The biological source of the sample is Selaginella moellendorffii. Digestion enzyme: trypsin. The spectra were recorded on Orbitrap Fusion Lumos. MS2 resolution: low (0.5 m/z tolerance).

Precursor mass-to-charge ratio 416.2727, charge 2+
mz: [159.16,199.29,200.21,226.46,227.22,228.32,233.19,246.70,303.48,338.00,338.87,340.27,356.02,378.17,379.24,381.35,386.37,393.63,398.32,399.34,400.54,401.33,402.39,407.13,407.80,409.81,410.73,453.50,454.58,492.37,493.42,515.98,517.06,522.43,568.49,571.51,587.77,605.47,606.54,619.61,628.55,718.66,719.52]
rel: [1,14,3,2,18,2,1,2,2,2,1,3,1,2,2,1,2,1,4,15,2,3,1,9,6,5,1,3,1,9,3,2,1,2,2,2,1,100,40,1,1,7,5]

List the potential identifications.
#1 LLLLTMK (fairly high)

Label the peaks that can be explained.
492.37: y4 | 246.70: y4++ | 605.47: y5 | 303.48: y5++ | 718.66: y6 | 227.22: b2 | 340.27: b3 | 453.50: b4 | 199.29: a2 | 407.13: parent-H2O++ | 454.58: b4 isotope | 493.42: y4 isotope | 606.54: y5 isotope